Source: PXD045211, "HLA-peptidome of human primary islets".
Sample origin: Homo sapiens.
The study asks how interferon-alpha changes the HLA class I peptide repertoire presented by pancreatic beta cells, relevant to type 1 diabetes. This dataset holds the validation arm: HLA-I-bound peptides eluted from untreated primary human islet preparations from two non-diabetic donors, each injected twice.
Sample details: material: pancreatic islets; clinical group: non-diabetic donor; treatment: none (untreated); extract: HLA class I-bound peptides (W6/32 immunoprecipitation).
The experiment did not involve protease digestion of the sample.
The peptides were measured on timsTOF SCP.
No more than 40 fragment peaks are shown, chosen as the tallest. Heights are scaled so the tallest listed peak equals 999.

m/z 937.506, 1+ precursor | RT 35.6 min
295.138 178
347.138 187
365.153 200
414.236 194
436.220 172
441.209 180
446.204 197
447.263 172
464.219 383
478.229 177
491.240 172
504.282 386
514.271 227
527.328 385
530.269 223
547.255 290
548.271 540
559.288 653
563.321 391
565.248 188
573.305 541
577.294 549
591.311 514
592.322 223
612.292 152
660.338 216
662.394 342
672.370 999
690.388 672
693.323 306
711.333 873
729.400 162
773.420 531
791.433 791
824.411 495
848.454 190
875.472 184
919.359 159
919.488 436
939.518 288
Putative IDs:
- IIYGGSVTGA (prob. 99%)
Mods: none; Share of listed intensity explained: 64%; Backbone bonds with an ion: 9 of 9; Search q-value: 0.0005; Organism: Homo sapiens; Order not shown by the fragments: none
Ion assignments: YGGS internal (365.15); b4 (447.26); y6 (491.24); b5 (504.28); y7-H2O (530.27); y7 (548.27); a6 (563.32); b6-H2O (573.31); b6 (591.31); b6 13C (592.32); a7 (662.39); b7-H2O (672.37); b7 (690.39); y8-H2O (693.32); y8 (711.33); b8-H2O (773.42); b8 (791.43); y9 (824.41); b9 (848.45); prec-H2O (919.49)